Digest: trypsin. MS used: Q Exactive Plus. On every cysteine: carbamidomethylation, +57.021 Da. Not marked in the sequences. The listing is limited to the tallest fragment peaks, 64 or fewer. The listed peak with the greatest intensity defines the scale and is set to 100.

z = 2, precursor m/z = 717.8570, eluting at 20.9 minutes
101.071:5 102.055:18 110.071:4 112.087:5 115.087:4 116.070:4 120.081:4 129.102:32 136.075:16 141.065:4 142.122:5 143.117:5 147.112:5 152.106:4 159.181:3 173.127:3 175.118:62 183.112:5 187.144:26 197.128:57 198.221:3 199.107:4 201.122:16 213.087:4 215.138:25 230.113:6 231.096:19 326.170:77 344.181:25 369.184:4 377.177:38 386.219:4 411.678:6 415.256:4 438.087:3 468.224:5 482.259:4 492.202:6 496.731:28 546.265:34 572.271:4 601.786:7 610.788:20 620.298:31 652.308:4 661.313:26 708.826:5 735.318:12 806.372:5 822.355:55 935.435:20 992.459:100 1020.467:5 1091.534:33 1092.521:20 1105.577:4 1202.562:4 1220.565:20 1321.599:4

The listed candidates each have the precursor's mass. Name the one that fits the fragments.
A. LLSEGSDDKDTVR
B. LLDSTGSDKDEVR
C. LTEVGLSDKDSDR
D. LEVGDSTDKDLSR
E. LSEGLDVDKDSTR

The peptide is LTEVGLSDKDSDR (C).

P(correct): 0.99
Identified fragments:
  992.459 y9
  326.170 b3-H2O
  175.118 y1
  197.128 b2-H2O
  822.355 y7
  377.177 y3
  546.265 y10 2+
  1091.534 y10
  620.298 y5
  496.731 y9 2+
  187.144 a2
  661.313 y12 2+
  344.181 b3
  215.138 b2
  935.435 y8
  610.788 y11 2+
  1220.565 y11
  231.096 int(TE)
  102.055 immonium E
  201.122 int(LS)
  735.318 y6
  601.786 y11-H2O 2+
  411.678 y7 2+
  492.202 y4
  112.087 immonium R-NH3
  468.224 y8 2+
  183.112 int(LS-H2O)
  1321.599 y12
  1202.562 y11-H2O
  213.087 int(TE-H2O)
  482.259 b5-H2O
  652.308 y12-H2O 2+
  173.127 int(LS-CO)